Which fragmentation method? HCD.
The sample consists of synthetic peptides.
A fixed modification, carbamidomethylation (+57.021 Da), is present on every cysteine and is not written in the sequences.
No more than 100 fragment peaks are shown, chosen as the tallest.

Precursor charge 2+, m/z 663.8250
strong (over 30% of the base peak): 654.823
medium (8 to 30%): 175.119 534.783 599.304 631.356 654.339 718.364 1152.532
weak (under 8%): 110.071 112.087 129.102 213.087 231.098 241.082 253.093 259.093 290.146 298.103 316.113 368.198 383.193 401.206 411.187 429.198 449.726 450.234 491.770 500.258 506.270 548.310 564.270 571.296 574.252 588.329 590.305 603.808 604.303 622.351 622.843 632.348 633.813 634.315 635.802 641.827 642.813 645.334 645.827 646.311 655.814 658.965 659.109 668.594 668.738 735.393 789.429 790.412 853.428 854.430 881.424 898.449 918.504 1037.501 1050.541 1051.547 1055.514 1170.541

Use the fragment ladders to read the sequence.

The neutral mass calculated from the precursor m/z 663.8250 and charge 2+ is 1325.635 Da.

Starting from water plus a proton (19.018), the y series reads from the C-terminus:
y1 175.119: +156.101 = R
y2 290.146: +115.027 = D
y? 588.329: +298.183 = a gap that this step does not resolve
y? 735.393: +147.064 = F
y? 898.449: +163.056 = Y
From the last y ion up to MH+: 428.19 = a gap that this step does not resolve

b fragments, read from the N-terminus, starting with one proton (1.007):
b2 259.093: +258.086 = maybe E + E
b3 316.113: +57.020 = G
b4 429.198: +113.085 = L/I
b? 1037.501: +608.303 = a gap that this step does not resolve
b? 1152.532: +115.031 = D
From the final b ion to the whole peptide (MH+ minus water): 156.10 = R

From these steps alone: [258.086]GLYF[298.183]DR. L = Leu or Ile.

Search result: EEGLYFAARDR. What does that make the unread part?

EE accounts for the 258.086 gap (calc. 258.085).
AAR accounts for the 298.183 gap (calc. 298.175).
Whole peptide: calculated 1325.636 Da, measured 1325.635.

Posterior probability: 99%
Assignments: 112.087 is immonium R-NH3, 175.119 is y1, 231.098 is a2, 241.082 is b2-H2O, 259.093 is b2, 290.146 is y2, 298.103 is b3-H2O, 316.113 is b3, 368.198 is y6²⁺, 401.206 is a4, 411.187 is b4-H2O, 429.198 is b4, 449.726 is y7²⁺, 500.258 is y4-NH3, 506.270 is y8²⁺, 534.783 is y9²⁺, 571.296 is y5-NH3, 574.252 is b5-H2O, 588.329 is y5, 590.305 is y10-H2O²⁺, 599.304 is y10²⁺, 654.823 is precursor-H2O²⁺, 718.364 is y6-NH3, 735.393 is y6, 881.424 is y7-NH3, 898.449 is y7, 1037.501 is b9, 1050.541 is y9-H2O, 1152.532 is b10